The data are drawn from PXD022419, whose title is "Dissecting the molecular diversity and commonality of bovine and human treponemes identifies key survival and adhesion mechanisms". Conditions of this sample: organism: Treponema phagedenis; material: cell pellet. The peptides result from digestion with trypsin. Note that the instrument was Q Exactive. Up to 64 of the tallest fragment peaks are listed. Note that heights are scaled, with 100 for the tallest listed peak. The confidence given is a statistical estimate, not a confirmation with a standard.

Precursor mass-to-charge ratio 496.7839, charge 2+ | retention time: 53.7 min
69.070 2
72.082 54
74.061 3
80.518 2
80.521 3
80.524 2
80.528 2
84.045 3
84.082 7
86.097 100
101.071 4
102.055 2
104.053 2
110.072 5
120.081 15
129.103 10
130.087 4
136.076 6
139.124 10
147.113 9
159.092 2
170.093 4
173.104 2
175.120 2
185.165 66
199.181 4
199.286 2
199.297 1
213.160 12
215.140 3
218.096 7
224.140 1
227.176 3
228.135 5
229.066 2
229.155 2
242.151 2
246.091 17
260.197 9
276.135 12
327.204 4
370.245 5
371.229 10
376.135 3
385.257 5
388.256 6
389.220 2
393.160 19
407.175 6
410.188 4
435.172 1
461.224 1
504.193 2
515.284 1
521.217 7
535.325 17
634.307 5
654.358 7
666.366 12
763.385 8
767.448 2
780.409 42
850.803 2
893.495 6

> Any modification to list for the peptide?
No modifications to list.

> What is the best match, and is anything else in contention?
VINMFQLK
Confidence: very high, 99%
Next best: none

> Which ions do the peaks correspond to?
y1 (147.113); y2 (260.197); y3 (388.256); y4 (535.325); y5 (666.366); y6 (780.409); y7 (893.495); b2 (213.160); b3 (327.204); y1-H2O (129.103); y1-NH3 (130.087); y3-H2O (370.245); y3-NH3 (371.229); y6-NH3 (763.385); a2 (185.165); int. NM-CO (218.096); int. IN (228.135); int. QL (242.151); int. NM (246.091); int. FQ (276.135); int. FQL (389.220); int. NMF (393.160); int. MFQ (407.175); int. NMFQ (521.217); imm. V (72.082); imm. Q-NH3 (84.045); imm. K-NH3 (84.082); imm. L/I (86.097); imm. Q (101.071); imm. M (104.053); imm. F (120.081)

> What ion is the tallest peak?
Identity of m/z 86.097: imm. L/I - the immonium ion of leucine or isoleucine.

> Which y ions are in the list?
y1, y2, y3, y4, y5, y6 and y7.

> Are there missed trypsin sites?
Missed sites: 0.

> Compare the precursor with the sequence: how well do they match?
Referenced to the computed m/z of 496.7835, the error is +0.8 ppm.